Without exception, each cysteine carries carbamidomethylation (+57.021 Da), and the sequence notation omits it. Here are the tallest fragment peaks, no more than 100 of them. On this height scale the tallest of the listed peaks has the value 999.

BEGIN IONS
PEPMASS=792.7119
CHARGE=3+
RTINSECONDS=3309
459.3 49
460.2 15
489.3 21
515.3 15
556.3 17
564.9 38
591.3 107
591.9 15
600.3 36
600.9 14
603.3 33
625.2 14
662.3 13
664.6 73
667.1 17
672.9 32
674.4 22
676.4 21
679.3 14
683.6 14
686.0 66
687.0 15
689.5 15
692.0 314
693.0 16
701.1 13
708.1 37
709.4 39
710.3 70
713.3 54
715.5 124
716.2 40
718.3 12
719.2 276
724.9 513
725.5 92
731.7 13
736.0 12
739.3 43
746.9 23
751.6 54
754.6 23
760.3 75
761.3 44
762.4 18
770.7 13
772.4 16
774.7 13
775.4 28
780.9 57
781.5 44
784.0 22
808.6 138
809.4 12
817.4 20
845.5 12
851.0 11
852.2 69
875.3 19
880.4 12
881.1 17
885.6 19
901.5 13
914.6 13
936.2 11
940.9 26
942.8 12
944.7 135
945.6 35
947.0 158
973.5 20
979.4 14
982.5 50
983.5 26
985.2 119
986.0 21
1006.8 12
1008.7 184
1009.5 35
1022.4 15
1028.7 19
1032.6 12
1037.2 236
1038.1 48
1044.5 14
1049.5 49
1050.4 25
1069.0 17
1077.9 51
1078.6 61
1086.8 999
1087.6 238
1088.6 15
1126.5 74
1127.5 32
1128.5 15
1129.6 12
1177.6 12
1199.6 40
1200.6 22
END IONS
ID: ANDRESVENLAKSSNSGQQGVW [0.99]
PTMs: none | Formula: C97H154N32O38 | Monoisotopic mass: 2375.1102 Da | Precursor mass error: +1.6 ppm | Bonds covered: 10 of 21 | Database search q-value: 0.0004 | Protein match: Nidogen-1 (NID1, P14543) | Species: Homo sapiens | Measured neutral mass: 2375.114 Da
Explained peaks:
- 1086.8: b21^2
- 724.9: b21^3
- 692.0: b20^3
- 1037.2: b20^2
- 1008.7: b19^2
- 808.6: b15^2
- 944.7: b18^2
- 591.3: b11-H2O^2
- 664.6: b12^2
- 751.6: b14^2
- 1049.5: y10
- 1199.6: b11
- 708.1: b13^2
- 1050.4: y10+i
- 674.4: y6
- 1200.6: b11+i
- 489.3: y4

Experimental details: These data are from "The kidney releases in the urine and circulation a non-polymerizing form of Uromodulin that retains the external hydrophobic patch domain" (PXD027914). The biological material was derived from Homo sapiens. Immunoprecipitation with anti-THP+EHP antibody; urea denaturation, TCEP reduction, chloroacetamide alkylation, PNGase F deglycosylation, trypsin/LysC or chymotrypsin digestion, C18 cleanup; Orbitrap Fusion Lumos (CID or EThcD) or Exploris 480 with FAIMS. Conditions of this sample: method: Orbitrap Fusion Lumos, chymotrypsin digest, CID. Proteins were digested with chymotrypsin. Fragmentation: CID. The fragment scans are low resolution (about ±0.5 m/z).